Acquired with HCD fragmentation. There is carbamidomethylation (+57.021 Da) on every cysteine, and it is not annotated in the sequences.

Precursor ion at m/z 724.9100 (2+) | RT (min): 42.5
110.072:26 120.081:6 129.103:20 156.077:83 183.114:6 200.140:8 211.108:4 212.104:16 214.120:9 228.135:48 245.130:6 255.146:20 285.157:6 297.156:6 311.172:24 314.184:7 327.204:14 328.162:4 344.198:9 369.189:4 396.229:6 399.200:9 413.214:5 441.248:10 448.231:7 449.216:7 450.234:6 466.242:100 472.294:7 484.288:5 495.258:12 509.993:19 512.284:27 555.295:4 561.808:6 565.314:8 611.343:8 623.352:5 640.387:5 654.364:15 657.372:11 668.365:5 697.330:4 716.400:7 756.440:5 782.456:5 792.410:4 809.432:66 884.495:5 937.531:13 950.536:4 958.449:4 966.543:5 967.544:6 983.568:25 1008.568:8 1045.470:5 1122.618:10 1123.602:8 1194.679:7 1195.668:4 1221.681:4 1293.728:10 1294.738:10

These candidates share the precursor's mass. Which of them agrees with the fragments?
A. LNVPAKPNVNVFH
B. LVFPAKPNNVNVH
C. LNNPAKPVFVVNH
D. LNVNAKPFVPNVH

D: LNVNAKPFVPNVH. Matched b and y ions by option: 9 for A, 6 for B, 7 for C and 21 for D.

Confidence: 0.99
Peaks accounted for: 466.24: y4+, 156.08: y1+, 809.43: y7+, 228.14: b2+, 512.28: b5+, 110.07: immonium H, 983.57: b9+, 311.17: int. VPN, 255.15: y2+, 212.10: int. PN, 654.36: int. PFVPNV, 327.20: b3+, 937.53: y8+, 495.26: b5-NH3+, 441.25: b4+, 1294.74: b12+ 13C, 1293.73: b12+, 1122.62: y10+, 399.20: int. NVNA, 344.20: int. PFV, 214.12: int. NV, 1008.57: y9+, 200.14: a2+, 611.34: y11++, 565.31: y5+, 472.29: int. KPFV, 314.18: int. NAK, 716.40: parent-NH3++, 449.22: y4-NH3+, 448.23: y4-H2O+, 967.54: b9-NH3+ 13C, 120.08: immonium F, 561.81: y10++, 285.16: int. VNA, 245.13: int. PF, 484.29: a5+, 640.39: b6+, 668.37: y12++, 966.54: b9-NH3+, 623.35: b6-NH3+, 884.50: b8+, 1221.68: y11+, 792.41: y7-NH3+, 211.11: b2-NH3+, 328.16: int. NVN, 555.30: int. PFVPN, 369.19: y3+